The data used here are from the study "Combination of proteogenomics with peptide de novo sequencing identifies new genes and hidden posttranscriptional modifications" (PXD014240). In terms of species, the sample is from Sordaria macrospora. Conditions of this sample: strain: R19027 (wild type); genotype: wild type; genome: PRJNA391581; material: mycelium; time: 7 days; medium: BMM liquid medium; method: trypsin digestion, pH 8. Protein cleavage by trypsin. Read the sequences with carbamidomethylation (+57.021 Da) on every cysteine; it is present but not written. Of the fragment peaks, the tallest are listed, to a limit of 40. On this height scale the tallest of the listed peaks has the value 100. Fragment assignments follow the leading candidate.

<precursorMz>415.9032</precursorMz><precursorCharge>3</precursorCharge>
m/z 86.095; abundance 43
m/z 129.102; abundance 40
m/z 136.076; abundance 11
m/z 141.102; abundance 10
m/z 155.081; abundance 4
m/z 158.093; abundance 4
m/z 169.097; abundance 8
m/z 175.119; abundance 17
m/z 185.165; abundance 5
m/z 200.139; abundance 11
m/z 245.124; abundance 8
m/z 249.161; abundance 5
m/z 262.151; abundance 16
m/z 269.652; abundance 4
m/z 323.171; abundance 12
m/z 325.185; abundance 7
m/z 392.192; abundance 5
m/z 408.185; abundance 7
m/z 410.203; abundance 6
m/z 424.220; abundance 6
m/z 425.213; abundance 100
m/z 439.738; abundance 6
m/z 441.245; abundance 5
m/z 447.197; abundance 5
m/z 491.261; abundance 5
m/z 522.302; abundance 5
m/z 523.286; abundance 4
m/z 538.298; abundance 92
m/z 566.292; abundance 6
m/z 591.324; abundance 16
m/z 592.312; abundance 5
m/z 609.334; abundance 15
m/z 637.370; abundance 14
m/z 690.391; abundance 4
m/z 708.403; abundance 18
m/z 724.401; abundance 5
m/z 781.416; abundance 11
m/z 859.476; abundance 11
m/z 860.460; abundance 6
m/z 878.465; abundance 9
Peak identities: 86.095 [Imm-L/I], 136.076 [Imm-Y], 141.102 [internal PA-CO], 155.081 [internal PG], 158.093 [y1-NH3], 169.097 [internal PA], 175.119 [y1], 200.139 [b2], 245.124 [y2-NH3], 262.151 [y2], 269.652 [y4^2+], 323.171 [internal PAPG], 408.185 [y3-NH3], 410.203 [internal PAPGS], 425.213 [y3], 439.738 [y8^2+], 522.302 [b6], 538.298 [y4], 591.324 [b7-H2O], 592.312 [b7-NH3], 609.334 [b7], 637.370 [y5], 690.391 [b8-H2O], 708.403 [b8], 724.401 [y6], 781.416 [y7], 860.460 [y8-H2O], 878.465 [y8]
Possible identities:
1. AKPAPGSVIYSR (95%)
Modified residues: none; Chemical formula: C56H92N16O16; Error: +0.0 ppm; Matched intensity: 82%; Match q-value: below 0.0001; Neutral mass: 1244.688 Da; Order not shown by the fragments: A1-K2, P3-A4